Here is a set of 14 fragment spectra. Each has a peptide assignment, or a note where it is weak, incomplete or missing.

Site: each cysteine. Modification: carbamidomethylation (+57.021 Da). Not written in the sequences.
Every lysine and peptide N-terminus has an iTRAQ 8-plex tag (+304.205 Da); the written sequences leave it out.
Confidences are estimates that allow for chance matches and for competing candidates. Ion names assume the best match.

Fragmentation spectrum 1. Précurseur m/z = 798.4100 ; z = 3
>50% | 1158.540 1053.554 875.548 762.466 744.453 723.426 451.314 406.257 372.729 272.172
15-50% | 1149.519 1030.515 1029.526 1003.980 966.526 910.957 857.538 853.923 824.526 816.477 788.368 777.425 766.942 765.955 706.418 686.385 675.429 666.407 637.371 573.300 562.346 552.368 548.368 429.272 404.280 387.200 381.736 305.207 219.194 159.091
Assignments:
272.17	y2 +PR
387.20	y3 +D
573.30	y5 +SV
686.39	y6 +I
1029.53	y9 +DDI
406.26	b1 +T
816.48	b5
Proposed peptides:
1) TPAEIGTEM(+15.99)LDDIISVDPR picked at isotope +1 (confidence 85%)
2) something else (confidence 15%)

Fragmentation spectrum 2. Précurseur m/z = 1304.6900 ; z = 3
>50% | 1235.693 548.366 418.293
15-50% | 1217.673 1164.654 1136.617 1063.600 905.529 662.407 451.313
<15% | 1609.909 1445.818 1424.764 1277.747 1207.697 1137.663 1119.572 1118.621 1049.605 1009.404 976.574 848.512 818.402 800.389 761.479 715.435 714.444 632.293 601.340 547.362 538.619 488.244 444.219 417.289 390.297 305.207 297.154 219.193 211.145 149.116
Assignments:
451.31	y1 +K
548.37	y2 +P
662.41	y3 +N
761.48	y4 +V
848.51	y5 +S
905.53	y6 +G
976.57	y7 +A
1063.60	y8 +S
1164.65	y9 +T
1277.75	y10 +L
418.29	b1 +I
714.44	b4 +PAQ
1049.61	b7 +STF
1136.62	b8 +S
1235.69	b9 +V
1445.82	b11 +PI
1118.62	b8-18
1217.67	b9-18
390.30	a1
1207.70	a9
211.15	int. PI
297.15	int. PAQ
Proposed peptides:
1) IPAQSTFSVPIYGGIFNNM(+15.99)EFLTSAGSVNPK picked at isotope +1 (confidence 75%)
2) IPAQSTFSVPIYGGIFN(+0.98)NM(+15.99)EFLTSAGSVNPK (confidence 10%)
3) IPAQSTFSVPIYGGIFNN(+0.98)M(+15.99)EFLTSAGSVNPK (confidence 10%)

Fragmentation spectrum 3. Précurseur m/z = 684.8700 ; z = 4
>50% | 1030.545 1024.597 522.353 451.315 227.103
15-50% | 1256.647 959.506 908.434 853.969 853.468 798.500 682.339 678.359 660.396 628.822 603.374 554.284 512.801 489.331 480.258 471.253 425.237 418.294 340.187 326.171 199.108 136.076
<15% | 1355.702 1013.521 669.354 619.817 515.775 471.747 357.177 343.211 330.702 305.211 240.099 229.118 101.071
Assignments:
451.32	y1 +K
522.35	y2 +A
343.21	y3^2 +Y
798.50	y4 +L
1024.60	y6 +PE
512.80	y6^2
853.47	y12^2
418.29	b1 +L
489.33	b2 +A
603.37	b3 +N
660.40	b4 +G
959.51	b7 +PSD
1030.55	b8 +A
1256.65	b10 +PE
1355.70	b11 +V
1013.52	b8-17
199.11	int. PE-28
227.10	int. PE
229.12	int. EV
326.17	int. PEV
340.19	int. PEL
357.18	int. VEQ
425.24	int. PEVV
554.28	int. PEVVE
682.34	int. PEVVEQ
101.07	imm Q
136.08	imm Y
305.21	cleaved tag
853.97	y12^2 13C
Proposed peptides:
1) LANGPSDAPEVVEQPELYAK picked at isotope +1 (confidence 90%)
2) LANGPSDAPEVVEQ(+0.98)PELYAK (confidence 5%)

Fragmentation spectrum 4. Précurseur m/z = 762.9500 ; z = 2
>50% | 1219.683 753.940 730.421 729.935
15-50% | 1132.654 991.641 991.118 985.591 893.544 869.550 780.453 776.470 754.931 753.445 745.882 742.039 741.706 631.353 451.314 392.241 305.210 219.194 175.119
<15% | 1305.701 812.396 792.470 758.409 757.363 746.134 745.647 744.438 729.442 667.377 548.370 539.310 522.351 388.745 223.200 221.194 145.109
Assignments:
175.12	y1 +R
631.35	y6
744.44	y7 +I
985.59	y9 +QI
1132.65	y10 +F
392.24	b1 +S
539.31	b2 +F
667.38	b3 +Q
780.45	b4 +I
893.54	b5 +I
753.45	p-18^2
753.94	p-17^2
Proposed peptides:
1) SFQIIGQGLTR picked at isotope +1 (confidence 99%)

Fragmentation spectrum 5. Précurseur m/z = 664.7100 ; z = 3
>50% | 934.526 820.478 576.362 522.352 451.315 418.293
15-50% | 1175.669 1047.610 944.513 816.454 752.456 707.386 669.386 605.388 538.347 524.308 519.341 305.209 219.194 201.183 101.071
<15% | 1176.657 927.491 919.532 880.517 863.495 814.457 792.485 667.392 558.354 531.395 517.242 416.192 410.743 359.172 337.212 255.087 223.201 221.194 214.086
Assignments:
451.32	y1 +K
522.35	y2 +A
669.39	y3 +M(+15.99)
816.45	y4 +F
944.51	y5 +Q
418.29	b1 +I
519.34	b2 +T
576.36	b3 +G
820.48	b5 +PF
934.53	b6 +N
1047.61	b7 +I
1175.67	b8 +Q
605.39	y3-64
752.46	y4-64
880.52	y5-64
927.49	y5-17
558.35	b3-18
792.49	a5
359.17	int. PFN
416.19	int. GPFN
101.07	imm Q
305.21	cleaved tag
Proposed peptides:
1) ITGPFNIQFM(+15.99)AK picked at isotope +1 (confidence 99%)

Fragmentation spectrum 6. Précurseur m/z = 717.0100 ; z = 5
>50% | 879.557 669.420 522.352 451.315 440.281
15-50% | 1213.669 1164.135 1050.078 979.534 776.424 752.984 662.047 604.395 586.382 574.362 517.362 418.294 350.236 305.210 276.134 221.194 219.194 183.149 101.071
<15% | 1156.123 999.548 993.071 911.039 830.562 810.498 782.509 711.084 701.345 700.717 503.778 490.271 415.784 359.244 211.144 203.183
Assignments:
451.32	y1 +K
522.35	y2 +A
669.42	y3 +F
782.51	y4 +L
879.56	y5 +P
440.28	y5^2
418.29	b1 +L
517.36	b2 +V
604.40	b3 +S
830.56	b5 +IL
752.98	b8^2 +QNK
810.50	b9^2 +D
911.04	b11^2 +SN
1050.08	b13^2 +YD
1164.14	b15^2 +ID
1213.67	b16^2 +V
586.38	b3-18
183.15	int. PL-28
211.14	int. PL
276.13	int. FQ
101.07	imm Q
305.21	cleaved tag
Proposed peptides:
1) LVSILQNKDSNYDIDVFQPLFAK picked at isotope +1 (confidence 95%)

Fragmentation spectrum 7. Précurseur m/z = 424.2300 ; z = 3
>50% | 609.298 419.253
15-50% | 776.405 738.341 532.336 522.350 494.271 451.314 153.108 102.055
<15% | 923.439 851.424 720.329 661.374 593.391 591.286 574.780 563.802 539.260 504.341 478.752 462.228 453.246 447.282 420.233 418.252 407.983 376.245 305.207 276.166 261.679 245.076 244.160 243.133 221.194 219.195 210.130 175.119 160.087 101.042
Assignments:
175.12	y1 +R
276.17	y2 +T
494.27	y4 +AF
609.30	y5 +D
738.34	y6 +E
851.42	y7 +I
419.25	b1 +N
532.34	b2 +I
661.37	b3 +E
776.41	b4 +D
591.29	y5-18
720.33	y6-18
504.34	a2
243.13	int. IE
245.08	int. ED
102.06	imm E
Proposed peptides:
1) NIEDAFTR picked at isotope +1 (confidence 99%)

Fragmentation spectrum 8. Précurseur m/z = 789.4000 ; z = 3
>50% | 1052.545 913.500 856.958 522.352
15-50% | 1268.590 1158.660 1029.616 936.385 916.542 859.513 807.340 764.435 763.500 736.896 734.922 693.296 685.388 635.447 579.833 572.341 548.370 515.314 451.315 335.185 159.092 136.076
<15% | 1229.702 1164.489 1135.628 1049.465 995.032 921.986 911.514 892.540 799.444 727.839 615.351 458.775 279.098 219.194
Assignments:
451.32	y1 +K
548.37	y2 +P
764.44	y4 +Q(+0.98)S
911.51	y5 +F
1268.59	b9
159.09	imm W
Proposed peptides:
1) LEAASSM(+15.99)EEWFQ(+0.98)SPK picked at isotope +1 (confidence 25%)
2) something else (confidence 75%)

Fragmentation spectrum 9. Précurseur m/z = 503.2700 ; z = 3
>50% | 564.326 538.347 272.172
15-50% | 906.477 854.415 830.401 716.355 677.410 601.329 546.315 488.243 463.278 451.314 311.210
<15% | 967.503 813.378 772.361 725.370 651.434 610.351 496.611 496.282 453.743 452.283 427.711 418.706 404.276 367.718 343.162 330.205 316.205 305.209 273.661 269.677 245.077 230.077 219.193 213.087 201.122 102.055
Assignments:
272.17	y2 +PR
488.24	y4 +TD
601.33	y5 +L
716.36	y6 +D
830.40	y7 +N
463.28	b2 +SA
564.33	b3 +T
677.41	b4 +I
906.48	b6 +ND
813.38	y7-17
546.32	b3-18
213.09	int. DP
230.08	int. ND
343.16	int. IND
305.21	cleaved tag
Proposed peptides:
1) SATINDLTDPR picked at isotope +1 (confidence 99%)

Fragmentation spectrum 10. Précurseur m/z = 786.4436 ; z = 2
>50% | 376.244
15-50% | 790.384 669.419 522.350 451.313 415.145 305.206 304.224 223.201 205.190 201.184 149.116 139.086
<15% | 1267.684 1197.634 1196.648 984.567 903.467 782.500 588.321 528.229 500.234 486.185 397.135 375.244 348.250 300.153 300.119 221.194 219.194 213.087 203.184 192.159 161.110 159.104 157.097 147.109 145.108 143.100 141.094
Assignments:
451.31	y1 +K
522.35	y2 +A
669.42	y3 +F
782.50	y4 +L
984.57	y6 +DS
1196.65	y8 +DP
376.24	b1 +A
588.32	b3 +DP
790.38	b5 +DS
903.47	b6 +L
348.25	a1
300.12	int. PDS
415.15	int. DPDS
Proposed peptides:
1) ADPDSLFAK (confidence 98%)

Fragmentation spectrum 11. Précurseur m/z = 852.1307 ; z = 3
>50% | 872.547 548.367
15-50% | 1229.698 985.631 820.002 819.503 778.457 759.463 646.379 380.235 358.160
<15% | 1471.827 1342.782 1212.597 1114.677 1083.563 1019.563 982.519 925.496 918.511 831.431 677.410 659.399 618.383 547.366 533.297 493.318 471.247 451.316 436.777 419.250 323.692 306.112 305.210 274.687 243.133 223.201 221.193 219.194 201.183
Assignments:
451.32	y1 +K
548.37	y2 +P
274.69	y2^2
677.41	y3 +E
778.46	y4 +T
925.50	y5 +M(+15.99)
982.52	y6 +G
1083.56	y7 +T
1212.60	y8 +E
419.25	b1 +N
533.30	b2 +N
646.38	b3 +I
759.46	b4 +L
872.55	b5 +I
985.63	b6 +I
1114.68	b7 +E
1229.70	b8 +N(+0.98)
1342.78	b9 +L
1471.83	b10 +E
659.40	y3-18
918.51	y6-64
1019.56	y7-64
618.38	a3
243.13	int. IE
306.11	int. TGM(+15.99)
358.16	int. IEN(+0.98)
305.21	cleaved tag
Proposed peptides:
1) NNILIIEN(+0.98)LETGM(+15.99)TEPK (confidence 99%)

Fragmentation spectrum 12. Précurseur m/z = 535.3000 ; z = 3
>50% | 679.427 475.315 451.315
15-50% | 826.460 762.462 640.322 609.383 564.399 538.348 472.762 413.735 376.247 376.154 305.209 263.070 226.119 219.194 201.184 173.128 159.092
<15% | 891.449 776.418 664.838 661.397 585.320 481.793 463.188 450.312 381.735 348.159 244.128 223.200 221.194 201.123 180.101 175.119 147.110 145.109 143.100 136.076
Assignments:
451.32	y1 +K
538.35	y2 +S
609.38	y3 +A
376.25	b1 +A
475.32	b2 +V
661.40	b3 +W
776.42	b4 +D
891.45	b5 +D
159.09	imm W
305.21	cleaved tag
Proposed peptides:
1) AVWDDTASK picked at isotope +3 (confidence 99%)

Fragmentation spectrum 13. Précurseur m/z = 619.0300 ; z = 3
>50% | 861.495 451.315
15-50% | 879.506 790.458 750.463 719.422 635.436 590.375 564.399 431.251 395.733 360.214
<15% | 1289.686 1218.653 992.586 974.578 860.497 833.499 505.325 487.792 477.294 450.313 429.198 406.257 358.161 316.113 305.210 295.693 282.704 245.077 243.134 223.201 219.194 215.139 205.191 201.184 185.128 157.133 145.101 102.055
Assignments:
451.32	y1 +K
564.40	y2 +I
282.70	y2^2
635.44	y3 +A
750.46	y4 +D
879.51	y5 +E
992.59	y6 +I
406.26	b1 +T
477.29	b2 +A
590.38	b3 +L
719.42	b4 +E
790.46	b5 +A
861.50	b6 +A
974.58	b7 +I
1218.65	b9 +ED
1289.69	b10 +A
431.25	y5-18^2
487.79	y6-18^2
833.50	a6
157.13	int. AL-28
185.13	int. AL
215.14	int. LE-28
243.13	int. LE
245.08	int. ED
316.11	int. EDA
358.16	int. IED
429.20	int. AIED
102.06	imm E
305.21	cleaved tag
Proposed peptides:
1) TALEAAIEDAIK picked at isotope +2 (confidence 99%)

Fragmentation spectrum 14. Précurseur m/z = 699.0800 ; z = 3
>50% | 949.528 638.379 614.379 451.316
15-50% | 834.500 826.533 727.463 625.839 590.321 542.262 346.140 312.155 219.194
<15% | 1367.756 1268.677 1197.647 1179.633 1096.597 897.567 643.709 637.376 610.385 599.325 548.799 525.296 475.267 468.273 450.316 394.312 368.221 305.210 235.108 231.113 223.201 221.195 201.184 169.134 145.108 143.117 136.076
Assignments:
451.32	y1 +K
614.38	y2 +Y
727.46	y3 +L
826.53	y4 +V
897.57	y5 +A
468.27	b1 +Y
525.30	b2 +G
638.38	b3 +L
834.50	b5 +PV
949.53	b6 +D
1096.60	b7 +F
1197.65	b8 +T
1268.68	b9 +A
1367.76	b10 +V
1179.63	b8-18
610.39	a3
312.16	int. PVD
136.08	imm Y
305.21	cleaved tag
Proposed peptides:
1) YGLPVDFTAVLYK picked at isotope +1 (confidence 99%)

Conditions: The sample originates from Phaeodactylum tricornutum. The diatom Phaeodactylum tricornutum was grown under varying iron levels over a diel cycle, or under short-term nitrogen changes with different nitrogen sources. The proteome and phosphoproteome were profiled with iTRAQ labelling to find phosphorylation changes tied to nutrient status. Proteins were subjected to digestion with trypsin. These spectra were measured on LTQ Orbitrap Velos.